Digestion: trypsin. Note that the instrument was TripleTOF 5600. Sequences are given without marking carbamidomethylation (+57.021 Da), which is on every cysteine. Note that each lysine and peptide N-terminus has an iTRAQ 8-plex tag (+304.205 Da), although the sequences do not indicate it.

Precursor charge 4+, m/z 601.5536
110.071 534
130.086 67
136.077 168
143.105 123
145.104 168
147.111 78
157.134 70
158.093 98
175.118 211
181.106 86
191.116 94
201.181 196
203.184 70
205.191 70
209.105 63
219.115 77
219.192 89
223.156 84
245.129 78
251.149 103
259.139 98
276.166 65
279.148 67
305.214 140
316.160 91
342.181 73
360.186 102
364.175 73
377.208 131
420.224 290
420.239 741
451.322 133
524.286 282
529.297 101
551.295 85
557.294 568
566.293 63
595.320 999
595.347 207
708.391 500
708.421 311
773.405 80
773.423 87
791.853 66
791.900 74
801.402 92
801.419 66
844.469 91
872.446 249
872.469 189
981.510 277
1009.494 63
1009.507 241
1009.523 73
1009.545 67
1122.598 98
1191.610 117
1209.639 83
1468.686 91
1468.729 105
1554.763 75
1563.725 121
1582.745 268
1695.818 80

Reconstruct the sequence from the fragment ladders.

The precursor at m/z 601.5536, charge 4+, has a neutral mass of 2402.185 Da.

y ions in order from the C-terminus, measured from water plus a proton (19.018):
y1 175.118: +156.100 = R
y2 276.166: +101.048 = T
y3 377.208: +101.042 = T
y4 524.286: +147.078 = F
y5 595.320: +71.034 = A
y6 708.391: +113.071 = L/I
Going from the last y ion to the whole peptide (MH+): 1694.80 = an unread stretch

Take a proton (1.007) as the start and read the b series from the N-terminus:
b1 420.239: +419.232 = D with the terminal +304.21
b2 557.294: +137.055 = H
b4 801.419: +244.125 = maybe F + P, or L/I + M; order not shown
b5 872.446: +71.027 = A
b6 1009.523: +137.077 = H
b7 1122.598: +113.075 = L/I
b8 1209.639: +87.041 = S
b? 1468.729: +259.090 = maybe C(+57.02) + V, or M + Q; order not shown

Across the two ladders, b 1468.729 to the complement of y 708.391: 227.08 = an unread stretch

That gives DH(244.125 Da)AHLS(259.090 Da)(227.08 Da)LAFTTR; these steps do not settle the rest. Leu and Ile weigh the same, so both are written L.

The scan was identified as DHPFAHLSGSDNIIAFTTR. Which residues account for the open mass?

Gap 244.125 -> PF (244.121)
Gap 259.090 -> GSD (259.080)
Gap 227.08 -> NI (227.127)
Peptide mass: 2402.229 Da (calculated).

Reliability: very high
Fragment annotation:
110.071 immonium H
158.093 y1-NH3+
175.118 y1+
181.106 internal AH-CO
191.116 internal FA-CO
209.105 internal AH
219.115 internal FA
223.156 internal HL-CO
245.129 internal PF
251.149 internal HL
259.139 y2-NH3+
276.166 y2+
279.148 b2++
305.214 intact tag
316.160 internal PFA
360.186 y3-NH3+
377.208 y3+
420.239 b1+
524.286 y4+
529.297 a2+
557.294 b2+
595.320 y5+
708.391 y6+
773.423 a4+
791.900 b12++
801.419 b4+
844.469 a5+
872.446 b5+
981.510 a6+
1009.523 b6+
1122.598 b7+
1191.610 b8-H2O+
1209.639 b8+
1468.729 b11+
1554.763 a12+
1582.745 b12+
1695.818 b13+